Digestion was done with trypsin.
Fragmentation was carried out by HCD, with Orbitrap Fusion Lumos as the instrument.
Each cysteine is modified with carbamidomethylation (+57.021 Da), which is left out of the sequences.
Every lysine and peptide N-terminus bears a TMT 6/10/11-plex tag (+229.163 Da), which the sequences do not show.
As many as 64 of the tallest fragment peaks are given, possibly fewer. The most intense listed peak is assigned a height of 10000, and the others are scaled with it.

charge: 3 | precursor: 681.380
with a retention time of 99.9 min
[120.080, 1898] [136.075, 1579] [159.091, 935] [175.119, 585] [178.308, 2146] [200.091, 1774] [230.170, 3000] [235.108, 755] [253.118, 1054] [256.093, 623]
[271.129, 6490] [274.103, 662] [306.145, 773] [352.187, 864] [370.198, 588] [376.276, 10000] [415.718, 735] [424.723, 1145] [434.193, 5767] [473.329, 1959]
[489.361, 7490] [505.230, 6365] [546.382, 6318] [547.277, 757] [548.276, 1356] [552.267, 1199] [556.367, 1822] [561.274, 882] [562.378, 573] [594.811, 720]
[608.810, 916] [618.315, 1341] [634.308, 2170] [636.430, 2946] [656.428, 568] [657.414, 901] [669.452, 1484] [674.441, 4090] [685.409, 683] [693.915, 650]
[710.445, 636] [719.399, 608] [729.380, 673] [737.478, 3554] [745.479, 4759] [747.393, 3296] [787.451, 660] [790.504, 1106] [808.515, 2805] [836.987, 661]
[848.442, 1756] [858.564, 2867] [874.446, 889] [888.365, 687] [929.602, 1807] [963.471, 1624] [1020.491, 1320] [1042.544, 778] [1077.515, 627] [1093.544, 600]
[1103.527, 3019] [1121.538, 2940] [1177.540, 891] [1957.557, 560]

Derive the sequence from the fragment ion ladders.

The precursor has m/z 681.380 and charge 3+, which gives a neutral mass of 2041.118 Da.

Beginning at water plus a proton (19.018), read the y ions from the C-terminus:
y1 376.276: +357.258 = K(+229.16)
y2 489.361: +113.085 = L/I
y3 636.430: +147.069 = F
y4 737.478: +101.048 = T
y5 808.515: +71.037 = A
Subtract the last y ion from the whole peptide (MH+): 1233.61 = a gap (residues unknown)

b ladder, starting at 1.007 for a proton, read from the N-terminus:
b 547.277: +546.270 = a gap consistent with M + W, after taking off the terminal +229.16
b 634.308: +87.031 = S
b 747.393: +113.085 = L/I
b 848.442: +101.049 = T
b 963.471: +115.029 = D
b 1020.491: +57.020 = G
b 1121.538: +101.047 = T

b 1121.538 plus y 808.515 differs from the neutral mass plus two protons by 113.08 = L/I

Partial sequence: <gap 546.270>SLTDGTLATFLK. Each L may be isoleucine.

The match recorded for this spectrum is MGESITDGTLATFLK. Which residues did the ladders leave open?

Gap 546.270 -> [TMT6plex]-MGE (546.267)
The whole peptide comes to 2041.117 Da, against 2041.118 measured.

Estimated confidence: 0.99
Identified fragments: 120.080 [imm(F)] | 230.170 [cleaved tag] | 256.093 [int GES-H2O] | 274.103 [int GES] | 376.276 [y1] | 489.361 [y2] | 547.277 [b3] | 634.308 [b4] | 636.430 [y3] | 719.399 [a5] | 729.380 [b5-H2O] | 737.478 [y4] | 747.393 [b5] | 790.504 [y5-H2O] | 808.515 [y5] | 848.442 [b6] | 963.471 [b7] | 1020.491 [b8] | 1093.544 [a9] | 1103.527 [b9-H2O] | 1121.538 [b9]